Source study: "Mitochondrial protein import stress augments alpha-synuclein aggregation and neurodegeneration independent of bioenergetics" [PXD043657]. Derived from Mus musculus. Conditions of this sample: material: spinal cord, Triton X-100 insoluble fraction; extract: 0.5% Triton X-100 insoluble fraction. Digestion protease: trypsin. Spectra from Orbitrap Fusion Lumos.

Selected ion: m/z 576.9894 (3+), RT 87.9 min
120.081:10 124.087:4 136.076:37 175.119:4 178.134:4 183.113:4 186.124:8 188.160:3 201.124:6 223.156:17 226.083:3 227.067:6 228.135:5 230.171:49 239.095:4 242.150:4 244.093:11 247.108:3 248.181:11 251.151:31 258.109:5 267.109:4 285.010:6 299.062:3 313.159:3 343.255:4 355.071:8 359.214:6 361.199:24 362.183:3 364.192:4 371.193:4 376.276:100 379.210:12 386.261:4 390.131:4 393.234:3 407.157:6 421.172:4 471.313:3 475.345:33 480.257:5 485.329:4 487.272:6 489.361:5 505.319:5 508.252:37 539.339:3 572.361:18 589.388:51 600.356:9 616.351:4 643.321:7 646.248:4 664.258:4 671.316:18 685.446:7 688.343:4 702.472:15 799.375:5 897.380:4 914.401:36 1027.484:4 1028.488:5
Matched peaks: y1 376.276; y2 475.345; y3 589.388; y4 702.472; b2 251.151; b3 379.210; b4 508.252; b5 671.316; b6 799.375; b7 914.401; b8 1027.484; y3-NH3 572.361; y4-NH3 685.446; b3-H2O 361.199; b3-NH3 362.183; b7-NH3 897.380; a2 223.156; a4 480.257; a5 643.321; LN internal 228.135; LQ internal 242.150; QD internal 244.093; QE internal 258.109; LQE internal 371.193; YQD internal 407.157; QEY internal 421.172; immonium Y 136.076; tag ion 230.171; b8 13C 1028.488
Call: HLQEYQDLLNVK[+229.1629] (very strong, 99%)
Molecular formula: C75[13C]4H126N19[15N]O23 | Monoisotopic mass: 1727.9409 Da | Precursor mass error: +3.1 ppm | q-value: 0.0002 | Protein: Glial fibrillary acidic protein (Gfap, P03995) | Protein's organism: Mus musculus | Stretches of unproven order: H1-L2